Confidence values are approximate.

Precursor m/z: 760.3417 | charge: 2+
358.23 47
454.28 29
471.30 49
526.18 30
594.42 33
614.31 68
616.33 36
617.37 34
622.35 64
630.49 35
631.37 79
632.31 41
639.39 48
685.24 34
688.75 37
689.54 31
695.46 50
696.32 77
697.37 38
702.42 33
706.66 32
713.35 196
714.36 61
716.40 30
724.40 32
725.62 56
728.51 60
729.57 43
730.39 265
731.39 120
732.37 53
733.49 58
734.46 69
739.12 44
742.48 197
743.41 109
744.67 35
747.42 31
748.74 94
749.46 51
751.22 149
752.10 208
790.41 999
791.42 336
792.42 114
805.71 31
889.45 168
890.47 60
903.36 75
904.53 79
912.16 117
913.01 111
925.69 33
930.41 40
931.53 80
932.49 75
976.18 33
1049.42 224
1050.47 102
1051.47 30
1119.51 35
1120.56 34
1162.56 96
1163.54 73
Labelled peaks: 790.41 (y6); 889.45 (y7 +V); 1049.42 (y8 +C[Carbamidomethyl]); 1162.56 (y9 +L); 358.23 (b3 +NNE); 471.30 (b4 +L); 631.37 (b5 +C[Carbamidomethyl]); 730.39 (b6 +V); 454.28 (b4-NH3); 614.31 (b5-NH3); 713.35 (b6-NH3); 751.22 (precursor-H2O^2); 632.31 (b5 isotope); 714.36 (b6-NH3 isotope); 731.39 (b6 isotope); 791.42 (y6 isotope); 890.47 (y7 isotope); 1050.47 (y8 isotope); 1163.54 (y9 isotope)
What it could be:
1. NNELC[Carbamidomethyl]VPC[Carbamidomethyl]MNIR, 90%
Formula: C60H102N20O20S3
Cleavages seen: 4 of 11
Measured neutral mass: 1518.669 Da
Residues the ladder does not order: N1-E3, P7-R12

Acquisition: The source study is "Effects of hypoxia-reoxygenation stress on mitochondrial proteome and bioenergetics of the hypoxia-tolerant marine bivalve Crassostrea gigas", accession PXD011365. Sample species: Magallana gigas. Recorded for this sample: material: gill mitochondria; extract: phosphoprotein-enriched mitochondrial proteins. Peptides were produced with trypsin as the protease. Low-resolution MS/MS; allow 0.5 m/z on fragment masses.